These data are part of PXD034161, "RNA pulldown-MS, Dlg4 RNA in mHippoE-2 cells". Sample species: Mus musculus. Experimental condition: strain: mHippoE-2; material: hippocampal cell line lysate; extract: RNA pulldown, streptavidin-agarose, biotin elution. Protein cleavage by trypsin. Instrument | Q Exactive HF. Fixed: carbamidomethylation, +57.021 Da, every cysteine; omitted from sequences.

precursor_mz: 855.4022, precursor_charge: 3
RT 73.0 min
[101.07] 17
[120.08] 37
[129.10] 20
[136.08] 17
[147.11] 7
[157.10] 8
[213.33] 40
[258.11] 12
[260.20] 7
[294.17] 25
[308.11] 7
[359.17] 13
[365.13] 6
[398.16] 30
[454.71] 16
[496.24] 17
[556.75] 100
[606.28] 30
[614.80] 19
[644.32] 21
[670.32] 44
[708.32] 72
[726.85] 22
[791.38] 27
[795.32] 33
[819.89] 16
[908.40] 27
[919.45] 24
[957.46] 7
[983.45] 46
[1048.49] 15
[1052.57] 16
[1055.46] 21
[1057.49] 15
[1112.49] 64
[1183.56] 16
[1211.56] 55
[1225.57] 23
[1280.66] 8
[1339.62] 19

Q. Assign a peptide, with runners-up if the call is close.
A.
* RHPCEDIFGVQLEGAFPDTM(ox)TK (prob. 0.99)

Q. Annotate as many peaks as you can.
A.
| m/z | ion |
|---|---|
| 147.11 | y1 |
| 496.24 | y4 |
| 708.32 | y6 |
| 983.45 | y9 |
| 1225.57 | y11 |
| 294.17 | b2 |
| 795.32 | b6 |
| 398.16 | b6^2 |
| 908.40 | b7 |
| 454.71 | b7^2 |
| 1055.46 | b8 |
| 1112.49 | b9 |
| 556.75 | b9^2 |
| 1211.56 | b10 |
| 606.28 | b10^2 |
| 1339.62 | b11 |
| 670.32 | b11^2 |
| 726.85 | b12^2 |
| 791.38 | b13^2 |
| 819.89 | b14^2 |
| 129.10 | y1-H2O |
| 644.32 | y6-CH4SO |
| 919.45 | y9-CH4SO |
| 1048.49 | y10-CH4SO |
| 1183.56 | a10 |
| 157.10 | internal GV |
| 258.11 | internal EGA |
| 101.07 | Q immonium |
| 120.08 | F immonium |

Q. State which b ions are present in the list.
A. b2, b6, b7, b8, b9, b10, b11, b12, b13 and b14.